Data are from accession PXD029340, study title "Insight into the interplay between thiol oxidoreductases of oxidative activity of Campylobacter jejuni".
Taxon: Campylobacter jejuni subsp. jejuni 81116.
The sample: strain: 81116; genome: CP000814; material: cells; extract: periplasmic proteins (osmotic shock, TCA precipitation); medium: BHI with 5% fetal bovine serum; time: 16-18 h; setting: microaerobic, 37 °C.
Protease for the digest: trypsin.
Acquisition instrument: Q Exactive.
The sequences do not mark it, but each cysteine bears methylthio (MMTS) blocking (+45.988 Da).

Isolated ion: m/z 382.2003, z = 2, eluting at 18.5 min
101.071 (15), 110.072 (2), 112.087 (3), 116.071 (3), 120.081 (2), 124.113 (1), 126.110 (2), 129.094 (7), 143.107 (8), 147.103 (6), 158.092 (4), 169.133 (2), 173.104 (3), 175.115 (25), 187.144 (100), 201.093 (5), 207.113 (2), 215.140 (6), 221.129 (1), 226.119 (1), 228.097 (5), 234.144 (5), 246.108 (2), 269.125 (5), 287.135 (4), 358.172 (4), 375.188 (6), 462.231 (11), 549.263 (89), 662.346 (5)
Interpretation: TLSSAER
ID confidence: leaning, 70%
Could also be: TISSAER - doubtful, 15%
Leucine and isoleucine cannot be told apart here.
Observed mass: 762.386 Da
Fragment assignments under the best match: 462.231 [y4], 549.263 [y5], 662.346 [y6], 215.140 [b2], 158.092 [y1-17], 287.135 [y2-17], 358.172 [y3-17], 187.144 [a2], 228.097 [SSA-18 internal], 246.108 [SSA internal], 112.087 [imm. R-17]